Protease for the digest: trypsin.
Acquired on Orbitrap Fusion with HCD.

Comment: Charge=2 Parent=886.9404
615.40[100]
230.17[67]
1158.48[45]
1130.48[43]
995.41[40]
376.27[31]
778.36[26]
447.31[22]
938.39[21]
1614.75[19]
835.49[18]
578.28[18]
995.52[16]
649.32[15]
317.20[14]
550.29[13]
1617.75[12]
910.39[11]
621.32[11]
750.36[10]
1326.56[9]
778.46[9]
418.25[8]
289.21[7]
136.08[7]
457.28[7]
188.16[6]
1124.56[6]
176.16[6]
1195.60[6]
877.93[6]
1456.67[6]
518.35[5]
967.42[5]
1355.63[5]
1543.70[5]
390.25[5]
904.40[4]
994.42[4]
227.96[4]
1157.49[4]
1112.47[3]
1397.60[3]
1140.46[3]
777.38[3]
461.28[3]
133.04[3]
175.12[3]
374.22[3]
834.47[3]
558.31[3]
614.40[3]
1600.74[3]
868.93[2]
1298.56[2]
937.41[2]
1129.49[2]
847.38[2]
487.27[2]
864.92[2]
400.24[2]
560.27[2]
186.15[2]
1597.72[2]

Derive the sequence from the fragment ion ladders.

The 2+ precursor at m/z 886.9404 corresponds to a neutral mass of 1771.866 Da.

The y-ion series, read from the C-terminus, with a start of 19.018 (water plus a proton):
y1 376.27: +357.25 = K(+229.16)
y2 447.31: +71.04 = A
y3 518.35: +71.04 = A
y4 615.40: +97.05 = P
y5 778.46: +163.06 = Y
y6 835.49: +57.03 = G
y7 995.52: +160.03 = C(+57.02)
y8 1124.56: +129.04 = possibly E
y9 1195.60: +71.04 = A
y10 1355.63: +160.03 = C(+57.02)
y11 1456.67: +101.04 = T
Interval from the last y ion to the full peptide (MH+): 316.20 = S with the terminal +229.16

The b-ion series, read from the N-terminus, with a start of 1.007 (one proton):
b1 317.20: +316.19 = S with the terminal +229.16
b2 418.25: +101.05 = T
b3 578.28: +160.03 = C(+57.02)
b4 649.32: +71.04 = A
b5 778.36: +129.04 = possibly E
b6 938.39: +160.03 = C(+57.02)
b7 995.41: +57.02 = G
b8 1158.48: +163.07 = Y
b10 1326.56: +168.08 = a gap consistent with A + P
b11 1397.60: +71.04 = A
Spacing between the final b ion and MH+ minus water: 357.26 = K(+229.16)

Partial sequence: (+229.16)-STC(+57.02)A[129.04 Da]C(+57.02)GYPAAK(+229.16).

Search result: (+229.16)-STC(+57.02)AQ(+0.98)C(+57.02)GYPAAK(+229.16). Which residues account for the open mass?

The gap of 129.04 is Q(+0.98), calculated 129.043.
The whole peptide comes to 1771.864 Da, against 1771.866 measured.

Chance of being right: 99%
Assigned peaks: [(376.27, "y1+"), (447.31, "y2+"), (518.35, "y3+"), (615.40, "y4+"), (778.46, "y5+"), (835.49, "y6+"), (995.52, "y7+"), (1124.56, "y8+"), (1195.60, "y9+"), (1355.63, "y10+"), (1456.67, "y11+"), (317.20, "b1+"), (418.25, "b2+"), (578.28, "b3+"), (649.32, "b4+"), (778.36, "b5+"), (938.39, "b6+"), (995.41, "b7+"), (1158.48, "b8+"), (1326.56, "b10+"), (1397.60, "b11+"), (400.24, "b2-H2O+"), (560.27, "b3-H2O+"), (1140.46, "b8-H2O+"), (289.21, "a1+"), (390.25, "a2+"), (550.29, "a3+"), (621.32, "a4+"), (750.36, "a5+"), (910.39, "a6+"), (967.42, "a7+"), (1130.48, "a8+"), (1298.56, "a10+"), (877.93, "p-H2O++"), (133.04, "C(cam) immonium"), (136.08, "Y immonium"), (230.17, "intact tag")]